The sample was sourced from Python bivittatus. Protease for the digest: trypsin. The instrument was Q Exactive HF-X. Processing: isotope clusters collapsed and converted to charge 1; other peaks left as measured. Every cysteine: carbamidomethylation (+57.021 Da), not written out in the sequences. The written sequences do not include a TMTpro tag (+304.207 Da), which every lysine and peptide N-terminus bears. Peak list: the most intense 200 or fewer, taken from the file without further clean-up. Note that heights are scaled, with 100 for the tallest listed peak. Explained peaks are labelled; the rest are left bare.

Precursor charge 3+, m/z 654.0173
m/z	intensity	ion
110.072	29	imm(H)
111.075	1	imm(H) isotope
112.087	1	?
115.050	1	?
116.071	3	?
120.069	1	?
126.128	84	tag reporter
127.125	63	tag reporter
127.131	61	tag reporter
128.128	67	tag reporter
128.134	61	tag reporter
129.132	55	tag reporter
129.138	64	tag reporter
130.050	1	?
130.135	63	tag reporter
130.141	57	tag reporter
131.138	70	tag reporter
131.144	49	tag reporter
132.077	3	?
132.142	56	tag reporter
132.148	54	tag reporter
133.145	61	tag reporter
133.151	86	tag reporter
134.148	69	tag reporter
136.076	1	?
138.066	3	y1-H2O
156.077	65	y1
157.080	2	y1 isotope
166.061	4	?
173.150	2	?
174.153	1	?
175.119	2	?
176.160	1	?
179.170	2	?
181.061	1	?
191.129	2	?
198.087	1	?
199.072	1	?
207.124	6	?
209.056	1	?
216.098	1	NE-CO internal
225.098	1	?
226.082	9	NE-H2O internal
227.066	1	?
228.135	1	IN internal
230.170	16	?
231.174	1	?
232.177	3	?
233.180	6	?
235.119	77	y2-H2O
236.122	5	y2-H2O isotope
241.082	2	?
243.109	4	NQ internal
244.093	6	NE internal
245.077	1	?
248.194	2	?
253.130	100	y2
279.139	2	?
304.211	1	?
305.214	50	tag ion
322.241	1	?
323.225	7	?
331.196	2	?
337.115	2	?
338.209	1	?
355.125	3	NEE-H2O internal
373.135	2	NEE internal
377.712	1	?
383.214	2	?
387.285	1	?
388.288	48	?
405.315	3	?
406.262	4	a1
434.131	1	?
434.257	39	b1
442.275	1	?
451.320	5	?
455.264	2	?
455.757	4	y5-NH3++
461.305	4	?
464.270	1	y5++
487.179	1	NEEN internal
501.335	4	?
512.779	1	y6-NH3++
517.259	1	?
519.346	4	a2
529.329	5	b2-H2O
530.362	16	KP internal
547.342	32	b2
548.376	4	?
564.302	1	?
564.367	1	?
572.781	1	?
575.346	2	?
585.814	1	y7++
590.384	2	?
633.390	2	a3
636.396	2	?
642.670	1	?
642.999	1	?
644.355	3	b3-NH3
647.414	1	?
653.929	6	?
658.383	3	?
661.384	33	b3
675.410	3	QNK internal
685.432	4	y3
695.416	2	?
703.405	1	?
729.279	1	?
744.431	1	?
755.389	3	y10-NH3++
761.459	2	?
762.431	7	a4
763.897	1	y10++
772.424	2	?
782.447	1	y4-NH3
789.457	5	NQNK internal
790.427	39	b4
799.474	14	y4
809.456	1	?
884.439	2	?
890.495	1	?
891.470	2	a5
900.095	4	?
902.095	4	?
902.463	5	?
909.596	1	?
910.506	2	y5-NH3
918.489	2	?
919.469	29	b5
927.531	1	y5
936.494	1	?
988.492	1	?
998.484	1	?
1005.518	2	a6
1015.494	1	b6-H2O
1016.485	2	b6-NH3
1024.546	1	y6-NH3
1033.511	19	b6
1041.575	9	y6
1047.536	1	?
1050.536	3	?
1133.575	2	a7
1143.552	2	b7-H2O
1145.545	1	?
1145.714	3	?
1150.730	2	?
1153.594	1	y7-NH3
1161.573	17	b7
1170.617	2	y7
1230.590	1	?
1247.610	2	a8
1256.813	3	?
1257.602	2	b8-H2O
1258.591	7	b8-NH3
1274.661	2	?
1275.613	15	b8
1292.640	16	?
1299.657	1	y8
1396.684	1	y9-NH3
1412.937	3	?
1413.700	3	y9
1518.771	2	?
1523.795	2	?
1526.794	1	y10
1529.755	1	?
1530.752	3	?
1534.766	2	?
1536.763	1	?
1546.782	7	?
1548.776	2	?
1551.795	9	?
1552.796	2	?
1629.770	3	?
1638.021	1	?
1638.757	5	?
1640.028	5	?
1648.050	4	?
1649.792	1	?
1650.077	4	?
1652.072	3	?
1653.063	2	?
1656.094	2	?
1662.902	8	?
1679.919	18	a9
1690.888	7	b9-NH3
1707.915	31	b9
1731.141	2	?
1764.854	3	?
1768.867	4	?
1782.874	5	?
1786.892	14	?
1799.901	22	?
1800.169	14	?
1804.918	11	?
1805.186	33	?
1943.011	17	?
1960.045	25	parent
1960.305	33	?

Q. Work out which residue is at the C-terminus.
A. Histidine [H].

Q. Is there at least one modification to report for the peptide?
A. No, there is none to report.

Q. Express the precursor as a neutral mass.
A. Computed: 1959.030 Da. Method: (m/z − 1.00728) × 3.

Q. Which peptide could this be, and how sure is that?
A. EINEENQNKPH
Est. probability: 99%
Runners-up: nothing close

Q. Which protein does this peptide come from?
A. Protein ADP-ribosylarginine hydrolase-like protein 1 isoform X1 (ADPRHL1, A0A9F5MPV3), residues 236 to 246.

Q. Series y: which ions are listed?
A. y1, y2, y3, y4, y5, y6, y7, y8, y9 and y10.

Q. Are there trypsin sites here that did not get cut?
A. Missed sites: 0.